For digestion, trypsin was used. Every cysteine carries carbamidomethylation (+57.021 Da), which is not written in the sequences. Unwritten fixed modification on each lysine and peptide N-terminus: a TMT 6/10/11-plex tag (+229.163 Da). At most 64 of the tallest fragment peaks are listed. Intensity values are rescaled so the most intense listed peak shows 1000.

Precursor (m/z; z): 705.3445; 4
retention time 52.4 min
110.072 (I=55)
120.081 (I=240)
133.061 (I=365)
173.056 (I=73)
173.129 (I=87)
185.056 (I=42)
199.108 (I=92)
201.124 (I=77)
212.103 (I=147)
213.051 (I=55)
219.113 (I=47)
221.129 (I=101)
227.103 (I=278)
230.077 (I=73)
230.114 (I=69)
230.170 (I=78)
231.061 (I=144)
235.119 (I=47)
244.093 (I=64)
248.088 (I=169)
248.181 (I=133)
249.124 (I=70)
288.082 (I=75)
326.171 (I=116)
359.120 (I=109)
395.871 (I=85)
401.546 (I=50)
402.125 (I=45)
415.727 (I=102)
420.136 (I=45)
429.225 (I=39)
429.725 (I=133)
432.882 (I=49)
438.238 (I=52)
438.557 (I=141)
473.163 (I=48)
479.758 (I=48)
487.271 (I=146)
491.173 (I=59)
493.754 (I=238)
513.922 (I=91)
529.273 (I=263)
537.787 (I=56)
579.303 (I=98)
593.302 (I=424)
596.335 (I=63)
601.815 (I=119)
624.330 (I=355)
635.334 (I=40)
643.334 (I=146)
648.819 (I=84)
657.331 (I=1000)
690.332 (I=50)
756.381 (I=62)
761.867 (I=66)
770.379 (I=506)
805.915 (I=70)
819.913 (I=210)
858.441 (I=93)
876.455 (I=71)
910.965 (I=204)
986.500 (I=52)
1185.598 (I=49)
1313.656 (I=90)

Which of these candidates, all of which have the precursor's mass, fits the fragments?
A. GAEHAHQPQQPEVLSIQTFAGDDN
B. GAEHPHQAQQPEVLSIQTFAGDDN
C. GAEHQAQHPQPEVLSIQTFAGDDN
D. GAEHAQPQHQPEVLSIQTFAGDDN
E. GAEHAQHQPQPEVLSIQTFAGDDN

B. The counts of b and y ions that match are 17 for A, 21 for B, 16 for C, 16 for D and 16 for E.

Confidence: 99%
Labelled peaks: H immonium (110.07), F immonium (120.08), y1 (133.06), GD internal (173.06), LS-CO internal (173.13), PE-CO internal (199.11), LS internal (201.12), QT-H2O internal (212.10), FA internal (219.11), TF-CO internal (221.13), PE internal (227.10), y2-H2O (230.08), QT internal (230.11), cleaved tag (230.17), y2-NH3 (231.06), HP internal (235.12), AGD internal (244.09), y2 (248.09), TF internal (249.12), GDD internal (288.08), PEV internal (326.17), AGDD internal (359.12), b9+++ (395.87), y4-H2O (402.13), y4 (420.14), b6++ (429.73), b10+++ (438.56), y5-H2O (473.16), b3 (487.27), y5 (491.17), b7++ (493.75), b12+++ (513.92), b8++ (529.27), b9++ (593.30), a4 (596.34), b4 (624.33), b10-NH3++ (648.82), b10++ (657.33), PHQAQQ internal (690.33), b12-NH3++ (761.87), b12++ (770.38), b13++ (819.91), b6 (858.44), b14++ (876.46), b15-H2O++ (910.97), b7 (986.50), b9 (1185.60), b10 (1313.66)